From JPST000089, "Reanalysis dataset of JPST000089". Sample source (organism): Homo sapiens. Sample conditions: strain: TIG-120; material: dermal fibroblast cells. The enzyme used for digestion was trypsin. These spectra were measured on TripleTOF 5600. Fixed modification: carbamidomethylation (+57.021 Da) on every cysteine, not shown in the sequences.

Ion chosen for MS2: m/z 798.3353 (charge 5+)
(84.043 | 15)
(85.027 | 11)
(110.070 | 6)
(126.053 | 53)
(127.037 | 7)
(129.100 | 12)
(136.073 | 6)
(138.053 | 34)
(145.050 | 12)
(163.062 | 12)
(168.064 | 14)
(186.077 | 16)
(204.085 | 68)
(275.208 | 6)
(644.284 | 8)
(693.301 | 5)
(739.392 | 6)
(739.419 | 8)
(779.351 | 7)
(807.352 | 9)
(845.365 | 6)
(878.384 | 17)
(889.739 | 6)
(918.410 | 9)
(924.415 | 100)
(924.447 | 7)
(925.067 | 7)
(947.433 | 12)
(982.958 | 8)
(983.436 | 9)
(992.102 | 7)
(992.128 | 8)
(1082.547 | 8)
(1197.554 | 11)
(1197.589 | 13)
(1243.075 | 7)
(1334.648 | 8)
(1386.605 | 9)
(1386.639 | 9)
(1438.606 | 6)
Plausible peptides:
1. N(HexNAc2Hex5)ATYGHYAPGEEFHDVEDAETYKK, probability 90%
Modified residues: an N-glycan of composition HexNAc2Hex5 on N1
Backbone bonds with an ion: 9 of 23
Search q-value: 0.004
Peak identities:
(84.043 | 15) <none>
(85.027 | 11) <none>
(110.070 | 6) <immonium H>
(126.053 | 53) <none>
(127.037 | 7) <none>
(129.100 | 12) <none>
(136.073 | 6) <immonium Y>
(138.053 | 34) <ox HexNAc fragment>
(145.050 | 12) <none>
(163.062 | 12) <none>
(168.064 | 14) <ox HexNAc-2H2O>
(186.077 | 16) <ox HexNAc-H2O>
(204.085 | 68) <ox HexNAc>
(275.208 | 6) <y2>
(644.284 | 8) <b6>
(693.301 | 5) <none>
(739.392 | 6) <y6>
(739.419 | 8) <none>
(779.351 | 7) <a7>
(807.352 | 9) <b7>
(845.365 | 6) <b15^2+>
(878.384 | 17) <b8>
(889.739 | 6) <none>
(918.410 | 9) <none>
(924.415 | 100) <Y0^3+>
(924.447 | 7) <none>
(925.067 | 7) <none>
(947.433 | 12) <y16^2+>
(982.958 | 8) <y17^2+>
(983.436 | 9) <none>
(992.102 | 7) <Y1^3+>
(992.128 | 8) <none>
(1082.547 | 8) <y9>
(1197.554 | 11) <y10>
(1197.589 | 13) <none>
(1243.075 | 7) <y21^2+>
(1334.648 | 8) <y11>
(1386.605 | 9) <none>
(1386.639 | 9) <none>
(1438.606 | 6) <none>